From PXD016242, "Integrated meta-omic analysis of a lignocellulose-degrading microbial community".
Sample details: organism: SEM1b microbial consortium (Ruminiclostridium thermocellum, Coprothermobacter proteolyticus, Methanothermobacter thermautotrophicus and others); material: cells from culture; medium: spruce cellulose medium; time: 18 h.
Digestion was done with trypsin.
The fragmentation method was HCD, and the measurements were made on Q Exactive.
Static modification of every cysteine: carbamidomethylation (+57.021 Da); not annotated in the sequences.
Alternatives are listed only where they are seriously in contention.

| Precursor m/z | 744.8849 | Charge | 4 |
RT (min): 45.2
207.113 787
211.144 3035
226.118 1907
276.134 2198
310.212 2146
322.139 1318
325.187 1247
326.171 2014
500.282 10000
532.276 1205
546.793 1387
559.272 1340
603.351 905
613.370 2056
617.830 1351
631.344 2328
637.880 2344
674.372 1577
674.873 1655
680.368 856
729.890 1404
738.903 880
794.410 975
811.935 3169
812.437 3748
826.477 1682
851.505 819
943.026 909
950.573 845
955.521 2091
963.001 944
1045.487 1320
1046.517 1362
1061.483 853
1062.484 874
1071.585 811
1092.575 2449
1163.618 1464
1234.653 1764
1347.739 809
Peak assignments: 500.282 is y4 | 613.370 is y5 | 826.477 is y7 | 955.521 is y8 | 1092.575 is y9 | 546.793 is y9++ | 1163.618 is y10 | 1234.653 is y11 | 617.830 is y11++ | 1347.739 is y12 | 674.372 is y12++ | 811.935 is y14++ | 322.139 is b3 | 532.276 is b5 | 631.344 is b6 | 794.410 is b7 | 729.890 is y13-NH3++ | 603.351 is a6 | 211.144 is internal PI | 276.134 is internal FQ | 310.212 is internal PIV | 326.171 is internal PVE | 674.873 is y12++ isotope | 812.437 is y14++ isotope
Peptide: TGYPIVYTSADSVFQIAAHENVIPVER (99%)
Mods: none | Chemical formula: C135H206N34O42 | Explained intensity: 74% | From protein: Phosphopentomutase (deoB, A3DD83) | Location: 143-169 | Organism: Acetivibrio thermocellus | Precursor neutral mass: 2975.510 Da | Residues the ladder does not order: T1-Y3, P4-I5, T8-V13, F14-Q15, N21-V22, P24-R27